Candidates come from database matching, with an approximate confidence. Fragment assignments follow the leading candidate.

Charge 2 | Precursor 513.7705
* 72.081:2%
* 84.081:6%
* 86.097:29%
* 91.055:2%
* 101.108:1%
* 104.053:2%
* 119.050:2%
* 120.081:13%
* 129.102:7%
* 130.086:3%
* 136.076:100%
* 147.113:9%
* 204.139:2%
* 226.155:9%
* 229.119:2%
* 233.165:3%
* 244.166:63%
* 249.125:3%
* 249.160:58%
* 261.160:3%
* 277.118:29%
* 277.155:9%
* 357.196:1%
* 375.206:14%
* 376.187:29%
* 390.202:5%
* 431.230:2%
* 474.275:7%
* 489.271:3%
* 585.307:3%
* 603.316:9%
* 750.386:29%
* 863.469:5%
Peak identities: 147.113 = y1 +K, 244.166 = y2 +P, 375.206 = y3 +M, 474.275 = y4 +V, 603.316 = y5 +E, 750.386 = y6 +F, 863.469 = y7 +L, 277.155 = b2 +YL, 129.102 = y1-H2O, 130.086 = y1-NH3, 226.155 = y2-H2O, 357.196 = y3-H2O, 585.307 = y5-H2O, 249.160 = a2, 229.119 = internal EV, 233.165 = internal LF-CO, 249.125 = internal FE-CO, 261.160 = internal LF, 277.118 = internal FE, 376.187 = internal FEV, 390.202 = internal LFE, 489.271 = internal LFEV, 72.081 = imm. V, 84.081 = imm. K-NH3, 86.097 = imm. L/I, 101.108 = imm. K, 104.053 = imm. M, 120.081 = imm. F, 136.076 = imm. Y
Possible peptides:
#1 YLFEVMPK (0.99)
PTMs: none
Molecular formula: C50H75N9O12S
Calculated monoisotopic mass: 1025.5256 Da
Mass error: +0.8 ppm
Explained intensity: 98%
Cleavages seen: 7 of 7
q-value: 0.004
Source protein: Pyruvate:ferredoxin (Flavodoxin) oxidoreductase (nifJ, A0AAE6IUL6)
Precursor neutral mass: 1025.526 Da
Termini: one end was not made by the enzyme
Order not shown by the fragments: none

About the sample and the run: Recorded for this sample: organism: Treponema phagedenis; material: cell pellet. Proteolysis: trypsin. Source instrument: Q Exactive.